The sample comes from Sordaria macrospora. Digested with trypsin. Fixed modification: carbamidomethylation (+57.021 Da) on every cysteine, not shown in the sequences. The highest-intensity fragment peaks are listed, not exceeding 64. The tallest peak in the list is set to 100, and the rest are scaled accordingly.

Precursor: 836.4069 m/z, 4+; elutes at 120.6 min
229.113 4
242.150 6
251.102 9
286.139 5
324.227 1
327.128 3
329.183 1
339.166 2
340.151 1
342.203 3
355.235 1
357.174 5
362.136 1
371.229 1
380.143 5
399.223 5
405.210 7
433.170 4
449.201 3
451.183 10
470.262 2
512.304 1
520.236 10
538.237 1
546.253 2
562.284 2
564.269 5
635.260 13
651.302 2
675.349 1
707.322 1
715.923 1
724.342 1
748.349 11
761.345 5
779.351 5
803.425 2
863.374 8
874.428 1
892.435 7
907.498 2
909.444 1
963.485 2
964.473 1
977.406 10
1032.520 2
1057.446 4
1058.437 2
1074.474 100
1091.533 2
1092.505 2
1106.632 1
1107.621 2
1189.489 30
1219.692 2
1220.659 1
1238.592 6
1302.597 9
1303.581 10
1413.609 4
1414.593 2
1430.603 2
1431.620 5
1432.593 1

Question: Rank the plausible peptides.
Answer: SYEALSQIAQFYGIDLIQLDPNDLDDTER
How sure: 99%
Other candidates: -

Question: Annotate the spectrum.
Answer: [(405.210, "y3"), (520.236, "y4"), (635.260, "y5"), (748.349, "y6"), (863.374, "y7"), (977.406, "y8"), (1074.474, "y9"), (1189.489, "y10"), (1302.597, "y11"), (251.102, "b2"), (380.143, "b3"), (451.183, "b4"), (564.269, "b5"), (651.302, "b6"), (779.351, "b7"), (892.435, "b8"), (963.485, "b9"), (1091.533, "b10"), (1238.592, "b11"), (1057.446, "y9-17"), (1413.609, "y12-17"), (707.322, "y12-17(2+)"), (362.136, "b3-18"), (433.170, "b4-18"), (546.253, "b5-18"), (761.345, "b7-18"), (874.428, "b8-18"), (242.150, "internal QI"), (286.139, "internal GID"), (327.128, "internal DPN"), (329.183, "internal LSQ"), (342.203, "internal IDL"), (355.235, "internal LIQ"), (357.174, "internal QLD"), (399.223, "internal GIDL"), (449.201, "internal YGID"), (470.262, "internal DLIQ")]

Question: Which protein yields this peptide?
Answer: RNA helicase (SMACR_03227, A0A8S8ZZ79), residues 431 to 459.

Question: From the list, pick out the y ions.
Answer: y3, y4, y5, y6, y7, y8, y9, y10 and y11.

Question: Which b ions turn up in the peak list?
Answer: b2, b3, b4, b5, b6, b7, b8, b9, b10 and b11.